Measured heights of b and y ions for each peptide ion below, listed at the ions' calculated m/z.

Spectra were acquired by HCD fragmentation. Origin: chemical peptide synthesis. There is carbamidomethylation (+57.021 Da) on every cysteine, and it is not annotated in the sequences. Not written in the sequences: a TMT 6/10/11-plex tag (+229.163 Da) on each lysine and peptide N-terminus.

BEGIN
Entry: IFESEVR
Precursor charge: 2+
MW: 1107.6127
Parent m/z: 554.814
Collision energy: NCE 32
mass/charge | Abundance [%] | assignment
175.119 | 54.0 | y1
274.187 | 100.0 | y2
343.254 | 26.0 | b1
403.230 | 2.0 | y3
490.262 | 18.0 | y4
490.323 | 10.0 | b2
END

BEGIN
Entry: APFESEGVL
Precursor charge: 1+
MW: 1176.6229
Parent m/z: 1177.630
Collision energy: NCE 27
mass/charge | Abundance [%] | assignment
301.207 | 61.0 | b1
398.260 | 3.0 | b2
504.266 | 1.0 | y5
545.328 | 15.0 | b3
674.371 | 55.0 | b4
761.403 | 22.0 | b5
780.377 | 1.0 | y7
877.430 | 60.0 | y8
890.446 | 53.0 | b6
947.467 | 34.0 | b7
1046.536 | 100.0 | b8
END

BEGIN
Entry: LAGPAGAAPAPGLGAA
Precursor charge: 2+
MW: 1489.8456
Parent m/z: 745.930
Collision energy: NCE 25
mass/charge | Abundance [%] | assignment
218.114 | 1.0 | y3
331.198 | 2.0 | y4
414.291 | 2.0 | b2
471.313 | 2.0 | b3
485.272 | 100.0 | y6
556.309 | 1.0 | y7
639.403 | 3.0 | b5
653.362 | 23.0 | y8
696.424 | 3.0 | b6
724.399 | 6.0 | y9
767.461 | 17.0 | b7
838.498 | 70.0 | b8
935.551 | 2.0 | b9
1006.588 | 100.0 | b10
1160.662 | 3.0 | b12
1273.747 | 2.0 | b13
END

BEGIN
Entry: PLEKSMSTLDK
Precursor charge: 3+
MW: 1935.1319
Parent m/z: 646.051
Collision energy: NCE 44
mass/charge | Abundance [%] | assignment
246.155 | 2.0 | y2^2
327.223 | 3.0 | b1
376.276 | 100.0 | y1
440.307 | 19.0 | b2
463.807 | 6.0 | b4^2
491.303 | 16.0 | y2
507.323 | 11.0 | b5^2
569.350 | 26.0 | b3
572.844 | 8.0 | b6^2
604.387 | 11.0 | y3
616.360 | 8.0 | b7^2
666.883 | 4.0 | b8^2
684.402 | 7.0 | y8^2
705.434 | 9.0 | y4
748.923 | 4.0 | y9^2
780.939 | 7.0 | b10^2
792.466 | 12.0 | y5
923.507 | 6.0 | y6
1010.539 | 10.0 | y7
END

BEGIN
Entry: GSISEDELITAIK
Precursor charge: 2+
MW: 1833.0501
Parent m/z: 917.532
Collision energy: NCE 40
mass/charge | Abundance [%] | assignment
287.192 | 23.0 | b1
374.224 | 65.0 | b2
376.276 | 86.0 | y1
487.308 | 36.0 | b3
489.360 | 37.0 | y2
560.397 | 31.0 | y3
574.340 | 24.0 | b4
661.445 | 42.0 | y4
703.382 | 23.0 | b5
774.529 | 15.0 | y5
818.409 | 94.0 | b6
887.613 | 6.0 | y6
947.452 | 100.0 | b7
1016.655 | 6.0 | y7
1060.536 | 58.0 | b8
1131.682 | 3.0 | y8
1173.620 | 21.0 | b9
1260.725 | 1.0 | y9
1274.668 | 9.0 | b10
1345.705 | 5.0 | b11
1347.757 | 3.0 | y10
1458.789 | 1.0 | b12
END